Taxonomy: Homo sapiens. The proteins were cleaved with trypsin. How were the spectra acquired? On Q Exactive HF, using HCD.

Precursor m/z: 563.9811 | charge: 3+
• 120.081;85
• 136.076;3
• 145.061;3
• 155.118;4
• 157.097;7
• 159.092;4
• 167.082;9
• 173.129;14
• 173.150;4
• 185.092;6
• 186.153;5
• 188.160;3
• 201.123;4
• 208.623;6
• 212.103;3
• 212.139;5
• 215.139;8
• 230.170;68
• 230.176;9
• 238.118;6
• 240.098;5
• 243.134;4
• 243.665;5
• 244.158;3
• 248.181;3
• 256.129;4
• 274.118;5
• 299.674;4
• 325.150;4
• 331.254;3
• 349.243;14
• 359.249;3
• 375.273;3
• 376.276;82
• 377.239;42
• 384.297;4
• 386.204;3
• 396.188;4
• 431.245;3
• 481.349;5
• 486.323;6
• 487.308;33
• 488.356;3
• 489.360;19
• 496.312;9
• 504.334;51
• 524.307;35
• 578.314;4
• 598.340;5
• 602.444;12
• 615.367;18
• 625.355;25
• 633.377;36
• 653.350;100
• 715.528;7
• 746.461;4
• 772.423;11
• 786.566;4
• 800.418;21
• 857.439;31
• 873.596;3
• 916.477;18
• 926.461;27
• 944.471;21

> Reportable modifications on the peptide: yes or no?
Yes. Mods: a TMT 6/10/11-plex tag on the N-terminus and a TMT 6/10/11-plex tag on K10.

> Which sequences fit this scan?
(+229.16)-FFEFGSLEQK(+229.16), 0.99

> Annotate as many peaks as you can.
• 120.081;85 imm. F
• 136.076;3 ?
• 145.061;3 internal GS
• 155.118;4 ?
• 157.097;7 ?
• 159.092;4 ?
• 167.082;9 ?
• 173.129;14 internal SL-CO
• 173.150;4 ?
• 185.092;6 ?
• 186.153;5 ?
• 188.160;3 ?
• 201.123;4 internal SL
• 208.623;6 ?
• 212.103;3 ?
• 212.139;5 ?
• 215.139;8 internal LE-CO
• 230.170;68 cleaved tag
• 230.176;9 ?
• 238.118;6 ?
• 240.098;5 ?
• 243.134;4 internal LE
• 243.665;5 ?
• 244.158;3 y2-NH3^2
• 248.181;3 ?
• 256.129;4 ?
• 274.118;5 ?
• 299.674;4 ?
• 325.150;4 ?
• 331.254;3 ?
• 349.243;14 a1
• 359.249;3 y1-NH3
• 375.273;3 ?
• 376.276;82 y1
• 377.239;42 b1
• 384.297;4 ?
• 386.204;3 ?
• 396.188;4 ?
• 431.245;3 ?
• 481.349;5 ?
• 486.323;6 y2-H2O
• 487.308;33 y2-NH3
• 488.356;3 ?
• 489.360;19 ?
• 496.312;9 a2
• 504.334;51 y2
• 524.307;35 b2
• 578.314;4 ?
• 598.340;5 ?
• 602.444;12 ?
• 615.367;18 y3-H2O
• 625.355;25 a3
• 633.377;36 y3
• 653.350;100 b3
• 715.528;7 ?
• 746.461;4 y4
• 772.423;11 a4
• 786.566;4 ?
• 800.418;21 b4
• 857.439;31 b5
• 873.596;3 ?
• 916.477;18 a6
• 926.461;27 b6-H2O
• 944.471;21 b6